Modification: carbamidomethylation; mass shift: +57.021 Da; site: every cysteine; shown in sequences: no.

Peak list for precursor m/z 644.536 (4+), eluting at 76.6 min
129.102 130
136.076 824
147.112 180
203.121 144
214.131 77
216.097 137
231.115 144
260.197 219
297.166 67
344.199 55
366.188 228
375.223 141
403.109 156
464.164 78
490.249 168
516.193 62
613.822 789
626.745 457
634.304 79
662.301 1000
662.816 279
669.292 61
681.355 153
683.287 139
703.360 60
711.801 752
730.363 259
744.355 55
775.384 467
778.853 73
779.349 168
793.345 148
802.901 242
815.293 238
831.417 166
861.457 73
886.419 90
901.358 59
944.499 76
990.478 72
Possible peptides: {"RGT(+79.97)S(+79.97)PRPPEGGLGYSQLGDDDLK": 0.99}
Mods: phosphorylation on T3 and phosphorylation on S4
Formula: C102H165N31O43P2
Intensity explained: 68%
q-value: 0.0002
Observed mass: 2574.115 Da
Order taken from the database: R1-G2, T3-R6, P7-G11, S15-Q16, G18-D19
Peak labels: y1-H2O at 129.10 | Imm-Y at 136.08 | y1 at 147.11 | b2 at 214.13 | internal-SQ at 216.10 | y2 at 260.20 | b3-H3PO4 at 297.17 | y3 at 375.22 | internal-GDDD at 403.11 | b4-H3PO4 at 464.16 | y4 at 490.25 | b11 2+ at 626.75 | b12-H3PO4 2+ at 634.30 | y6 at 662.30 | b13-H3PO4 2+ at 662.82 | b12 2+ at 683.29 | b13 2+ at 711.80 | b14-H3PO4 2+ at 744.36 | y7 at 775.38 | b14 2+ at 793.35 | b6 at 815.29 | y8-NH3 at 886.42 | y9 at 990.48

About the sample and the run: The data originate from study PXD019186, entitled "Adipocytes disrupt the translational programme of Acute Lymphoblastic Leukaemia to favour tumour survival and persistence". This sample is of Homo sapiens origin. Sample details: strain: Nalm-6; material: leukaemia cells isolated from co-culture; health: acute lymphoblastic leukaemia; medium: RPMI 1640 with 10% FBS; extract: phosphopeptides (TiO2 enrichment). The enzyme used for digestion was trypsin. Acquired on Q Exactive.